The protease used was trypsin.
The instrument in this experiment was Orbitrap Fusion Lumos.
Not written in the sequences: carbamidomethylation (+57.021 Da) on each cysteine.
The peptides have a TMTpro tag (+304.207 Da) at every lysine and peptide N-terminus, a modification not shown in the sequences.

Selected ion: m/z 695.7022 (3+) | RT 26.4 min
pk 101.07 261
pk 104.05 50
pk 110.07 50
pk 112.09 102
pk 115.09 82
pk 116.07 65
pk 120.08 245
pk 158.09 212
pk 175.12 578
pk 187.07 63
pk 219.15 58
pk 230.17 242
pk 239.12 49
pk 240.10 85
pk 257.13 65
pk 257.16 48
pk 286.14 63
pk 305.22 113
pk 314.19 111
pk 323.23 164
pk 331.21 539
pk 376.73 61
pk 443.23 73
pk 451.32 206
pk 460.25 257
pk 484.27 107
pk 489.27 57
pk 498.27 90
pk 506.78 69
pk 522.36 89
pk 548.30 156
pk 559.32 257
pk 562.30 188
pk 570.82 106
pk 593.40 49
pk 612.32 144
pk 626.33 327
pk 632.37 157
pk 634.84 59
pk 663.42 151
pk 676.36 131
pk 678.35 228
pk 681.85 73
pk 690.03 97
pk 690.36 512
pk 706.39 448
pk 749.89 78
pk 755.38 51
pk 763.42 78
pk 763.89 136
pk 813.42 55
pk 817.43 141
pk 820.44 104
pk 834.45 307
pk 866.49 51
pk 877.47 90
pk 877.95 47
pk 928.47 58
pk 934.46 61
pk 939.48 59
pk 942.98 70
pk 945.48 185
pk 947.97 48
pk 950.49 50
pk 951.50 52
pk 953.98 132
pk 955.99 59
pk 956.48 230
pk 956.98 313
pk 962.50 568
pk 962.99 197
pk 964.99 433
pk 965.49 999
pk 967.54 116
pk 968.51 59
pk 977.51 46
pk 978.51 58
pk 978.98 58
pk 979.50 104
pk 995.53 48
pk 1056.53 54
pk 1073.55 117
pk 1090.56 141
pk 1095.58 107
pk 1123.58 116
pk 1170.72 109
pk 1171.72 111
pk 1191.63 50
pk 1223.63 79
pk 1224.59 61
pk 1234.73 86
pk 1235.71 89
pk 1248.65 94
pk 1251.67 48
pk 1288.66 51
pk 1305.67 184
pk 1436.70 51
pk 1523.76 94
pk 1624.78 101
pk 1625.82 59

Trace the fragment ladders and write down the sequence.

The precursor, m/z 695.7022 with charge state 3+, has neutral mass 2084.085 Da.

y ions: C-terminus first, starting mass water plus a proton (19.018):
y1 175.12: +156.10 = R
y 331.21: +156.09 = a gap (could be R, or G + V, in either order)
y 460.25: +129.04 = E
y 559.32: +99.07 = V
y 706.39: +147.07 = F
y 834.45: +128.06 = Q
y 962.50: +128.05 = Q
y 1090.56: +128.06 = Q
y 1191.63: +101.07 = T
y 1248.65: +57.02 = G
y 1305.67: +57.02 = G
y 1436.70: +131.03 = M
y 1624.78: +188.08 = a gap (could be G + M, or S + T, in either order)
What is left from the last y ion to MH+: 460.31 = R with the terminal +304.21

Here is the b series, read from the N-terminus and starting from a proton (1.007):
b 995.53: +994.52 = a stretch that the mass alone does not identify
b 1123.58: +128.05 = Q
b 1625.82: +502.24 = a stretch that the mass alone does not identify

These singly charged ions give only part of the sequence: R[gap 188.08]MGGTQQQFVE[gap 156.09]R.

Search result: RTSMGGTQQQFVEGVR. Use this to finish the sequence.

188.08: TS, 188.080 by calculation
156.09: GV, 156.090 by calculation
The whole peptide comes to 2084.076 Da, against 2084.085 measured.

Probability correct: 99%
Matched peaks: 101.07 = imm Q; 104.05 = imm M; 112.09 = imm R-NH3; 120.08 = imm F; 158.09 = y1-NH3; 175.12 = y1; 187.07 = int. EG; 257.13 = int. QQ; 257.16 = y2-NH3; 305.22 = intact tag; 314.19 = y3-NH3; 331.21 = y3; 443.23 = y4-NH3; 460.25 = y4; 489.27 = b7-H2O++; 498.27 = b7++; 559.32 = y5; 562.30 = b8++; 626.33 = b9++; 632.37 = b3-NH3; 681.85 = b10-NH3++; 690.03 = parent-NH3+++; 690.36 = b10++; 706.39 = y6; 755.38 = b11-NH3++; 763.42 = b4-NH3; 763.89 = b11++; 813.42 = b12++; 817.43 = y7-NH3; 820.44 = b5-NH3; 834.45 = y7; 877.47 = b6-NH3; 877.95 = b13++; 945.48 = y8-NH3; 955.99 = b15++; 962.50 = y8; 967.54 = a7; 977.51 = b7-H2O; 978.51 = b7-NH3; 995.53 = b7; 1073.55 = y9-NH3; 1090.56 = y9; 1123.58 = b8; 1191.63 = y10; 1248.65 = y11; 1251.67 = b9; 1305.67 = y12; 1436.70 = y13; 1523.76 = y14; 1624.78 = y15; 1625.82 = b12